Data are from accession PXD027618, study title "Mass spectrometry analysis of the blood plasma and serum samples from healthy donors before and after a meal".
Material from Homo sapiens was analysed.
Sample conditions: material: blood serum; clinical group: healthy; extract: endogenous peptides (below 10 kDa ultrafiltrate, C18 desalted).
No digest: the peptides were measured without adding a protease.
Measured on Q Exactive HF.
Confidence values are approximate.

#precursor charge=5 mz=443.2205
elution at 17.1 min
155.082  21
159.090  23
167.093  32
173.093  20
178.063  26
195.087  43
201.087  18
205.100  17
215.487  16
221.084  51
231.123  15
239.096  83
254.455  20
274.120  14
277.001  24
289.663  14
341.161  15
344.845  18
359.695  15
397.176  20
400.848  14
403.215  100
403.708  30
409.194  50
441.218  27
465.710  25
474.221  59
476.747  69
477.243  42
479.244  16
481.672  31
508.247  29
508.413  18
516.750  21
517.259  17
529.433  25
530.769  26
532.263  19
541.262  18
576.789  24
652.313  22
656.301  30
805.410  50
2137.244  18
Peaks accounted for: 805.410 y8 | 403.215 y8++ | 476.747 y9++ | 541.262 y10++ | 576.789 y11++ | 652.313 y19+++ | 173.093 b3++ | 656.301 b6 | 397.176 b7++ | 474.221 b9++ | 530.769 b10++ | 532.263 y10-H2O++ | 465.710 b9-NH3++
Possible sequences:
1. KESSSHHPGIAEFPSRGKSSS (prob. 0.90)
Chemical formula: C93H146N30O33
Precursor mass error: -0.3 ppm
Matched intensity: 38%
Cleavages seen: 9 of 20
Taxon: Homo sapiens